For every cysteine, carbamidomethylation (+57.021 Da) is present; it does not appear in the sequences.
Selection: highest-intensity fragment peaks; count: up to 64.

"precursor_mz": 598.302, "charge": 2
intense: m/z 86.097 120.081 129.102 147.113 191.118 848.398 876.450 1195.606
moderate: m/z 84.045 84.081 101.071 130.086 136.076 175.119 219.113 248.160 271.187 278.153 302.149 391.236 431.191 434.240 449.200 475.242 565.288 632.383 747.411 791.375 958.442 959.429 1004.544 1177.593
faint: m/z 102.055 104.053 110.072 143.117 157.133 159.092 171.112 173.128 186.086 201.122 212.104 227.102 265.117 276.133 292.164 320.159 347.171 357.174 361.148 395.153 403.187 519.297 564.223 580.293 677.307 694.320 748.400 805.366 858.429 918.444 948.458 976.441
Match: [Formyl]-YKEDIQLMK
Estimated probability: 80%
Competing matches: anything else (20%)
Peak identities: y1-H2O 129.102; p 1195.606; y7 876.450; immonium L/I 86.097; y1 147.113; immonium Q 101.071; b2-H2O 302.149; immonium K-NH3 84.081; y2 278.153; y1-NH3 130.086; y6 747.411; immonium E-H2O 84.045; immonium Y 136.076; y3 391.236; y8 1004.544; b3 449.200; y5 632.383; b3-H2O 431.191; b6 805.366; b4 564.223; immonium M 104.053; y4 519.297; a2 292.164; int(DIQ) 357.174; b6(2+) 403.187; b2 320.159; immonium E 102.055; b7 918.444; b5 677.307; y7-H2O 858.429

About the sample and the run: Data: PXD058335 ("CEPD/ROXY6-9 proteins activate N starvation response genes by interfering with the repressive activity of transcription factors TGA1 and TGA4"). The sample was taken from Arabidopsis thaliana. Conditions of this sample: strain: Col-0; material: root; treatment: biotin 150 µM, 1 h; extract: streptavidin pull-down of biotinylated proteins. The sample was digested using trypsin. Recorded on Q Exactive HF. Charge deconvolution was applied to those fragments whose charge was readable.